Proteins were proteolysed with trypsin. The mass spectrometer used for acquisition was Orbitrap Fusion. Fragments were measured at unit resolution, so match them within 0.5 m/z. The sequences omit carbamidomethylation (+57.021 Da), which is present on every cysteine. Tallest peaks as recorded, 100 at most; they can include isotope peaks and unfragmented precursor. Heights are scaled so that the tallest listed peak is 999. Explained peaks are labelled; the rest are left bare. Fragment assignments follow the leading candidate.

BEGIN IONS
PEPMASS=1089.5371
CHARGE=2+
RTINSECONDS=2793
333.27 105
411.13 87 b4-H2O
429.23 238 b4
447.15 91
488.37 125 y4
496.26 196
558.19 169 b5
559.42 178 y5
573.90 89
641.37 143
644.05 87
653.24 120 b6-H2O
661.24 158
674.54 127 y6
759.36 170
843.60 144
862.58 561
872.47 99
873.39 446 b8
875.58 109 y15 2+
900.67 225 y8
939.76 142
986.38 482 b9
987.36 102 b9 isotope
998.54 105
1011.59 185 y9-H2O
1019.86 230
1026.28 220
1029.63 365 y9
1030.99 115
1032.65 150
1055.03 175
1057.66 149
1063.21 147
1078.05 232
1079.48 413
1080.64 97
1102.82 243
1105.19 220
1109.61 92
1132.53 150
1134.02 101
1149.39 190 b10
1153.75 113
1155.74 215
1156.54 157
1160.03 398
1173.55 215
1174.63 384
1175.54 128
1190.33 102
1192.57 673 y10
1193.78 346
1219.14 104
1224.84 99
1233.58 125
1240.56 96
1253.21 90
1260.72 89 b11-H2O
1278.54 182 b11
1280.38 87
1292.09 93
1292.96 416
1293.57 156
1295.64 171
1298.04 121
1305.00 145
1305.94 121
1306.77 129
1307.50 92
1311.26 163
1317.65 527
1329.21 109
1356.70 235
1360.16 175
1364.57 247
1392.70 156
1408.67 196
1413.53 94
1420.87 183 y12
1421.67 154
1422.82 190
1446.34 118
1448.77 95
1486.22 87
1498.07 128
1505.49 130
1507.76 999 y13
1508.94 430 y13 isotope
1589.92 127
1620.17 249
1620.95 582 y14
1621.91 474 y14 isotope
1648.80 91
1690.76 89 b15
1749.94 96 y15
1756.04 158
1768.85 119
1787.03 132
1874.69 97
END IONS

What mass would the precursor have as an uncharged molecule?
First m/z − 1.00728, then × 2: 2177.060 Da.

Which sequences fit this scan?
PSEDEISDIYELIDAIVEK - confident, 99%

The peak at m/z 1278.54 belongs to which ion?
m/z 1278.54 represents b11, namely the first 11 residues (PSEDEISDIYE), charge 1+.

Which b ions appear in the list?
b4, b5, b8, b9, b10, b11 and b15.

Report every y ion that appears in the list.
y4, y5, y6, y8, y9, y10, y12, y13, y14 and y15.